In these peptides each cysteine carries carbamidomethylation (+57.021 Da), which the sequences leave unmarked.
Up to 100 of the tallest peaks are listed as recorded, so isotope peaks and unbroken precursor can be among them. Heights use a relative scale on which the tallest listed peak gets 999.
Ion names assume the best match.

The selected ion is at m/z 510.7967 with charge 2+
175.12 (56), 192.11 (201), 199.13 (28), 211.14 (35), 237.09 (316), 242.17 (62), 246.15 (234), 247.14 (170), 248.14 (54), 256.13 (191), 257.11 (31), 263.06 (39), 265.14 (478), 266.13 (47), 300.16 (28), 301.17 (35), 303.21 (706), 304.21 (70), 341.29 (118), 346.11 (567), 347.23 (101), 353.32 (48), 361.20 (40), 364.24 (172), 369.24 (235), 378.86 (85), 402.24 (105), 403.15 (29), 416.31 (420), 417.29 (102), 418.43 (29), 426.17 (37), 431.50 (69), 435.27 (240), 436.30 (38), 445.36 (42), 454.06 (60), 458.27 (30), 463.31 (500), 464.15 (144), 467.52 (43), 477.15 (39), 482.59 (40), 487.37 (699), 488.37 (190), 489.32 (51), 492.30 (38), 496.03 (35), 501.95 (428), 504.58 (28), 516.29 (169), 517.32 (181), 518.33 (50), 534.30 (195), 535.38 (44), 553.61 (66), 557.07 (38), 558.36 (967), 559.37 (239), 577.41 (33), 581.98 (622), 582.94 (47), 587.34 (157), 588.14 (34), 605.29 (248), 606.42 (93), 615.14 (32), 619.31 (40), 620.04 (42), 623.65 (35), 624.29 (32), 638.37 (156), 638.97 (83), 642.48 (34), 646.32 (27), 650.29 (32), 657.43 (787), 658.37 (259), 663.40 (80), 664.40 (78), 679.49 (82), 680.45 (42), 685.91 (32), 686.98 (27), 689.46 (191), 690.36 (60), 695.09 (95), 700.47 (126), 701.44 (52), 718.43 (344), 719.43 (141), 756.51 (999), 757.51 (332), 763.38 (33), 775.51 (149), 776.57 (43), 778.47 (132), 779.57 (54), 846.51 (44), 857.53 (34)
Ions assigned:
175.12	y1 +R
246.15	y2 +A
303.21	y3 +G
416.31	y4 +I
487.37	y5 +A
558.36	y6 +A
657.43	y7 +V
756.51	y8 +V
378.86	y8++
857.53	y9 +T
265.14	b2 +YT
364.24	b3 +V
463.31	b4 +V
534.30	b5 +A
605.29	b6 +A
718.43	b7 +I
775.51	b8 +G
846.51	b9 +A
346.11	b3-H2O
445.36	b4-H2O
516.29	b5-H2O
587.34	b6-H2O
700.47	b7-H2O
237.09	a2
435.27	a4
577.41	a6
501.95	p-H2O++
417.29	y4 13C
464.15	b4 13C
488.37	y5 13C
535.38	b5 13C
559.37	y6 13C
588.14	b6-H2O 13C
606.42	b6 13C
658.37	y7 13C
701.44	b7-H2O 13C
719.43	b7 13C
757.51	y8 13C
776.57	b8 13C
Ranking: {"YTVVAAIGAR": "99%"}
Elemental formula: C46H77N13O13
Intensity explained: 70%

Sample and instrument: The sample comes from Cutibacterium granulosum DSM 20700. The sample was digested using trypsin. Acquired on Orbitrap Fusion Lumos with CID. MS2 resolution: low (0.5 m/z tolerance).